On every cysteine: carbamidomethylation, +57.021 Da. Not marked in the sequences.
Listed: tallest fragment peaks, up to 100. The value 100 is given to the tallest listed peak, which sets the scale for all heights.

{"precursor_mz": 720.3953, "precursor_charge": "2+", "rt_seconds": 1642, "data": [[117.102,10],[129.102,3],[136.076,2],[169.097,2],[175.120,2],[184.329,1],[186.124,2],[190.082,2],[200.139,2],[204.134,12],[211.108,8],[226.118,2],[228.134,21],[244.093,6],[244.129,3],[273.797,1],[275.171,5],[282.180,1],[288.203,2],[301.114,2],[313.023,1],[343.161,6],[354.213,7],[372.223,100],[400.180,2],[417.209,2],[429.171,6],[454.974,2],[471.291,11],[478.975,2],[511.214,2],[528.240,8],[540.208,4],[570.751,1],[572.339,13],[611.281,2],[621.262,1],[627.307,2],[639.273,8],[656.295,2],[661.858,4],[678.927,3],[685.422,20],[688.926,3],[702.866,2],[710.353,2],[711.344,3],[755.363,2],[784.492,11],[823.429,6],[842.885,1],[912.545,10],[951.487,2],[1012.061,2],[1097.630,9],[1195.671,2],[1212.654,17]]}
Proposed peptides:
1. VQDGQQVLTVPAGK (almost certain, 99%)
Share of listed intensity explained: 82%
From protein: GA-binding protein subunit beta-2 (GABPB2, Q8TAK5)
Precursor neutral mass: 1438.776 Da
Order taken from the database: V1-Q2, G13-K14
Peak annotations: 129.102 [y1-18] | 169.097 [internal-PA] | 186.124 [y2-18] | 200.139 [a2] | 204.134 [y2] | 211.108 [b2-17] | 226.118 [internal-PAG] | 228.134 [b2] | 244.093 [internal-QD] | 275.171 [y3] | 301.114 [internal-QDG] | 343.161 [b3] | 354.213 [y4-18] | 372.223 [y4] | 400.180 [b4] | 429.171 [internal-QDGQ] | 471.291 [y5] | 511.214 [b5-17] | 528.240 [b5] | 572.339 [y6] | 639.273 [b6-17] | 656.295 [b6] | 661.858 [y13-18^2+] | 685.422 [y7] | 755.363 [b7] | 784.492 [y8] | 912.545 [y9] | 951.487 [b9-18] | 1097.630 [y11] | 1212.654 [y12]

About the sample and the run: This sample is of Homo sapiens origin. The spectra were recorded with HCD fragmentation.